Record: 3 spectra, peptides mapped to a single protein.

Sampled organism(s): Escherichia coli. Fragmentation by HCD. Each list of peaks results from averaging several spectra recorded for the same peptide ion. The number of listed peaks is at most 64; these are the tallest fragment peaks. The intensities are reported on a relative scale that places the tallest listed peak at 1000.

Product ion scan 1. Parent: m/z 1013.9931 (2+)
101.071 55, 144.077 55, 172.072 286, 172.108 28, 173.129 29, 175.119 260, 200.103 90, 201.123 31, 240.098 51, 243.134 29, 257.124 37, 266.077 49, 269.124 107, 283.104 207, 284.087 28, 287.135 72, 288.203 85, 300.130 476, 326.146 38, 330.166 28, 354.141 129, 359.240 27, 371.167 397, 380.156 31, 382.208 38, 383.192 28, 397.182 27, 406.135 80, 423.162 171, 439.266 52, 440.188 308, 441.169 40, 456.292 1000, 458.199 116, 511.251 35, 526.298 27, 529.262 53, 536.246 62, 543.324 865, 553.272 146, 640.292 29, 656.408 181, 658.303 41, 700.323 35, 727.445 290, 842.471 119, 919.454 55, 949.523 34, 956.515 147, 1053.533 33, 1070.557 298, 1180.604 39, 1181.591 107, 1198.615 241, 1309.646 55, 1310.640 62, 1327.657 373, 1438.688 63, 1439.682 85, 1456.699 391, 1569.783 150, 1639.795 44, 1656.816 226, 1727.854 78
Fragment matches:
101.071: Q immonium
144.077: a1
172.072: b1
172.108: internal QA-CO
173.129: internal SL-CO
175.119: y1
200.103: internal QA
201.123: internal SL
243.134: internal LE
269.124: internal QAS-H2O
283.104: b2-NH3
287.135: internal QAS
288.203: y2
300.130: b2
330.166: internal SLE
354.141: b3-NH3
359.240: y3
371.167: b3
439.266: y4-NH3
440.188: b4-H2O
441.169: b4-NH3
456.292: y4
458.199: b4
526.298: y5-NH3
543.324: y5
553.272: b5-H2O
656.408: y6
700.323: b6
727.445: y7
842.471: y8
919.454: y17-H2O 2+
956.515: y9
1053.533: y10-NH3
1070.557: y10
1180.604: y11-H2O
1181.591: y11-NH3
1198.615: y11
1309.646: y12-H2O
1310.640: y12-NH3
1327.657: y12
1438.688: y13-H2O
1439.682: y13-NH3
1456.699: y13
1569.783: y14
1639.795: y15-NH3
1656.816: y15
1727.854: y16
Proposed peptides:
- [Carbamyl]-QQASLEEQNNDALSPAIR (very high, 99%)

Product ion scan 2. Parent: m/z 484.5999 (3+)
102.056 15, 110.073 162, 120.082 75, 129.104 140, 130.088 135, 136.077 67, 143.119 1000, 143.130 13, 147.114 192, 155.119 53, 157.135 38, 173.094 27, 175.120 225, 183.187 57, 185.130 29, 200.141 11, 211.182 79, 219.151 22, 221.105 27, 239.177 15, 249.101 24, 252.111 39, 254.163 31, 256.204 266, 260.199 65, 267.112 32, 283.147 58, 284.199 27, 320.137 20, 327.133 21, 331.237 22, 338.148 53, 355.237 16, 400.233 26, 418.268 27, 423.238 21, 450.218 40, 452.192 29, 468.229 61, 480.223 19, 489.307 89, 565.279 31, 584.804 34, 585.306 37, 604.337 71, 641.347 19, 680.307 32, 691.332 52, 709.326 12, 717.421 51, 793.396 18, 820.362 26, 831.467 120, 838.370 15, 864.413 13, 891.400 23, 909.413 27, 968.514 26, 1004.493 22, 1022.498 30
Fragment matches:
102.056: E immonium
110.073: H immonium
129.104: y1-H2O
130.088: y1-NH3
143.119: a1
147.114: y1
157.135: internal LA-CO
185.130: internal LA
249.101: internal EH-H2O
252.111: internal HN
256.204: a2
260.199: y2
267.112: internal EH
284.199: b2
320.137: internal AEH-H2O
331.237: y3
338.148: internal AEH
355.237: b3
418.268: y4
452.192: internal AEHN
480.223: internal HNLD
489.307: y5
584.804: y11 2+
585.306: y11 2+ iso1
604.337: y6
641.347: y12 2+
717.421: y7
831.467: y8
968.514: y9
Proposed peptides:
- [Carbamidomethyl]-LLAEHNLDASAIK (very high, 99%)

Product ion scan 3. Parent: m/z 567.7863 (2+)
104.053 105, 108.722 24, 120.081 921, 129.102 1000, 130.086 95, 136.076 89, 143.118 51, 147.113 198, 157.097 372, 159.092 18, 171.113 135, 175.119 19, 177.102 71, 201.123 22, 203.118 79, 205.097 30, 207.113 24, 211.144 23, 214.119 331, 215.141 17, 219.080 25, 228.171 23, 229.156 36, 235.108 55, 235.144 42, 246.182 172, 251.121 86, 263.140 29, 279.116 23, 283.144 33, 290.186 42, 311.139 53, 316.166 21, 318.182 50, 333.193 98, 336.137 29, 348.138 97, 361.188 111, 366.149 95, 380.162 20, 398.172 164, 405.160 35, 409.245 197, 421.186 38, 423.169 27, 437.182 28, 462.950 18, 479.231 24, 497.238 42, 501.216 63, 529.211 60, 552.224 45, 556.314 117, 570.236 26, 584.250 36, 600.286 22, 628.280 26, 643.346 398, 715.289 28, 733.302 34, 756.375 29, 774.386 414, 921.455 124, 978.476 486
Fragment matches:
104.053: M immonium
120.081: F immonium
129.102: a1
130.086: y1-NH3
136.076: Y immonium
147.113: y1
157.097: b1
177.102: internal GF-CO
205.097: internal GF
207.113: internal SF-CO
214.119: b2
219.080: internal MS
228.171: y2-H2O
229.156: y2-NH3
235.108: internal SF
235.144: internal YV-CO
246.182: y2
251.121: internal FM-CO
263.140: internal YV
279.116: internal FM
283.144: internal FY-CO
311.139: internal FY
333.193: a3
336.137: internal GFM
348.138: internal FMS-H2O
361.188: b3
366.149: internal FMS
380.162: internal SFY-H2O
398.172: internal SFY
409.245: y3
423.169: internal GFMS
497.238: internal SFYV
529.211: internal MSFY
556.314: y4
643.346: y5
756.375: y6-H2O
774.386: y6
921.455: y7
978.476: y8
Proposed peptides:
- [Carbamyl]-LGFMSFYVK (very high, 99%)

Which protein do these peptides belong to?
Dihydrolipoyllysine-residue succinyltransferase component of 2-oxoglutarate dehydrogenase complex (sucB, P0AFG6).

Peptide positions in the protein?
QQASLEEQNNDALSPAIR (102-119), LLAEHNLDASAIK (121-133), LGFMSFYVK (232-240).

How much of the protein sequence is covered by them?
In residues: 40 of 405, or 10%.